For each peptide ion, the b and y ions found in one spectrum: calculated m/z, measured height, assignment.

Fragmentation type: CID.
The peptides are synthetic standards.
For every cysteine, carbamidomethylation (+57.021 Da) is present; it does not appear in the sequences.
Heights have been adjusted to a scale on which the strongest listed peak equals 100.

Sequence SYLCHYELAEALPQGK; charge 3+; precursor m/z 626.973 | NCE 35
• 429.246 — 100.0 y4
• 669.295 — 94.3 b11 2+
• 725.837 — 72.5 b12 2+
• 613.367 — 42.4 y6
• 569.255 — 34.6 b9 2+
• 542.330 — 34.1 y5
• 742.409 — 31.8 y7
• 814.909 — 19.2 y14 2+
• 533.737 — 16.5 b8 2+
• 813.446 — 11.3 y8
• 1066.466 — 10.8 b8
• 838.393 — 10.3 b14 2+
• 953.382 — 9.4 b7
• 774.364 — 7.8 b13 2+
• 1137.503 — 7.8 b9
• 633.777 — 7.1 b10 2+
• 661.276 — 6.8 b5
• 407.227 — 6.4 y8 2+
• 758.367 — 5.7 y13 2+
• 463.769 — 5.4 y9 2+
• 866.904 — 3.9 b15 2+
• 1337.583 — 3.4 b11
• 477.195 — 3.2 b7 2+
• 371.708 — 3.1 y7 2+
• 524.217 — 3.0 b4
• 251.103 — 2.9 b2
• 926.531 — 2.3 y9
• 364.187 — 2.3 b3
• 204.134 — 2.0 y2
• 331.142 — 2.0 b5 2+
• 332.193 — 1.9 y3
• 1450.667 — 1.5 b12
• 528.290 — 1.3 y10 2+
• 824.340 — 1.1 b6
• 896.440 — 1.1 y15 2+
• 215.126 — 1.0 y4 2+
• 678.351 — 0.5 y12 2+
• 1266.546 — 0.5 b10
• 1055.573 — 0.4 y10
• 307.187 — 0.1 y6 2+

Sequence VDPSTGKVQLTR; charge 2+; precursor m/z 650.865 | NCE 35
• 543.817 — 100.0 y10 2+
• 801.494 — 3.6 y7
• 616.378 — 3.4 y5
• 517.309 — 2.9 y4
• 601.330 — 2.6 y11 2+
• 500.235 — 2.5 b5
• 451.775 — 2.2 y8 2+
• 902.542 — 2.2 y8
• 495.291 — 1.6 y9 2+
• 912.479 — 1.4 b9
• 1086.627 — 1.3 y10
• 989.574 — 1.0 y9
• 744.473 — 1.0 y6
• 389.251 — 0.7 y3
• 784.420 — 0.5 b8
• 276.167 — 0.4 y2
• 557.257 — 0.3 b6
• 1126.610 — 0.3 b11
• 401.251 — 0.2 y7 2+
• 685.352 — 0.2 b7
• 372.740 — 0.2 y6 2+
• 1025.563 — 0.2 b10
• 343.179 — 0.2 b7 2+
• 215.103 — 0.1 b2
• 513.285 — 0.1 b10 2+
• 399.187 — 0.1 b4
• 456.743 — 0.1 b9 2+
• 312.155 — 0.1 b3
• 1201.654 — 0.1 y11
• 563.809 — 0.1 b11 2+

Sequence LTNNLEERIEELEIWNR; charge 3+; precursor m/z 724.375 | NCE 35
• 792.399 — 100.0 b13 2+
• 848.941 — 60.7 b14 2+
• 475.241 — 57.0 y3
• 978.992 — 53.2 y15 2+
• 588.325 — 49.8 y4
• 717.368 — 30.7 y5
• 671.336 — 29.3 b11 2+
• 941.981 — 26.3 b15 2+
• 606.815 — 20.0 b10 2+
• 808.407 — 17.3 y12 2+
• 959.495 — 16.1 y7
• 830.452 — 15.2 y6
• 864.949 — 13.8 y13 2+
• 921.971 — 12.9 y14 2+
• 743.886 — 11.3 y11 2+
• 1029.516 — 10.4 y16 2+
• 970.495 — 9.9 b8
• 289.162 — 8.2 y2
• 679.365 — 8.0 y10 2+
• 1088.537 — 7.1 y8
• 727.878 — 6.9 b12 2+
• 542.293 — 5.8 b9 2+
• 556.309 — 5.6 b5
• 685.352 — 5.0 b6
• 999.002 — 5.0 b16 2+
• 1212.622 — 4.4 b10
• 485.751 — 4.2 b8 2+
• 1083.579 — 3.6 b9
• 1341.664 — 3.3 b11
• 443.225 — 2.5 b4
• 814.394 — 2.1 b7
• 415.730 — 2.1 y6 2+
• 480.251 — 1.3 y7 2+
• 601.314 — 1.2 y9 2+
• 1454.749 — 1.2 b12
• 215.139 — 1.1 b2
• 1583.791 — 0.9 b13
• 1201.621 — 0.8 y9
• 294.666 — 0.8 y4 2+
• 544.772 — 0.7 y8 2+
• 329.182 — 0.7 b3
• 359.188 — 0.7 y5 2+
• 238.124 — 0.3 y3 2+
• 1696.875 — 0.1 b14
• 1357.722 — 0.1 y10
• 1728.891 — 0.1 y13

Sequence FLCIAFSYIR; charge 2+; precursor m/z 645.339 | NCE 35
• 756.404 — 100.0 y6
• 685.367 — 84.1 y5
• 515.263 — 77.8 y8 2+
• 1029.519 — 69.2 y8
• 869.488 — 57.8 y7
• 421.190 — 49.7 b3
• 605.312 — 46.2 b5
• 538.298 — 43.8 y4
• 752.380 — 30.0 b6
• 534.274 — 23.5 b4
• 451.266 — 23.0 y3
• 839.412 — 15.0 b7
• 261.160 — 13.6 b2
• 288.203 — 7.7 y2
• 571.805 — 7.6 y9 2+
• 1115.559 — 7.0 b9
• 1002.475 — 5.0 b8
• 1142.603 — 2.9 y9
• 343.187 — 0.5 y5 2+

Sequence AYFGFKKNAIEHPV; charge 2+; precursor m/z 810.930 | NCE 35
• 703.864 — 100.0 b12 2+
• 693.880 — 23.7 y12 2+
• 779.405 — 11.5 y7
• 752.391 — 9.5 b13 2+
• 907.500 — 9.4 y8
• 1406.722 — 7.6 b12
• 775.412 — 6.4 y13 2+
• 1269.663 — 6.0 b11
• 1140.620 — 5.0 b10
• 1035.595 — 4.7 y9
• 594.325 — 4.2 y5
• 665.362 — 3.4 y6
• 352.198 — 2.9 y3
• 620.346 — 2.8 y11 2+
• 1027.536 — 2.6 b9
• 842.456 — 2.5 b7
• 714.361 — 2.4 b6
• 481.241 — 2.0 y4
• 1182.663 — 1.8 y10
• 956.499 — 1.7 b8
• 439.198 — 1.5 b4
• 1386.753 — 1.4 y12
• 635.335 — 1.3 b11 2+
• 1239.684 — 1.1 y11
• 382.176 — 1.1 b3
• 235.108 — 0.6 b2
• 570.814 — 0.3 b10 2+
• 454.253 — 0.3 y8 2+
• 514.272 — 0.3 b9 2+

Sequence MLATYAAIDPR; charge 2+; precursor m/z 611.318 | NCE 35
• 642.357 — 100.0 y6
• 387.199 — 88.5 y3
• 272.172 — 85.6 y2
• 571.320 — 78.0 y5
• 977.505 — 68.5 y9
• 500.283 — 59.4 y4
• 950.465 — 59.1 b9
• 835.438 — 57.0 b8
• 805.420 — 50.7 y7
• 580.280 — 49.2 b5
• 722.354 — 37.8 b7
• 906.468 — 36.7 y8
• 651.317 — 31.8 b6
• 417.217 — 19.7 b4
• 245.132 — 17.4 b2
• 316.169 — 16.7 b3
• 489.256 — 10.4 y9 2+
• 545.798 — 5.9 y10 2+
• 1090.589 — 4.4 y10
• 1047.518 — 2.8 b10
• 175.119 — 2.8 y1
• 286.164 — 2.7 y5 2+
• 403.214 — 2.4 y7 2+
• 453.738 — 2.3 y8 2+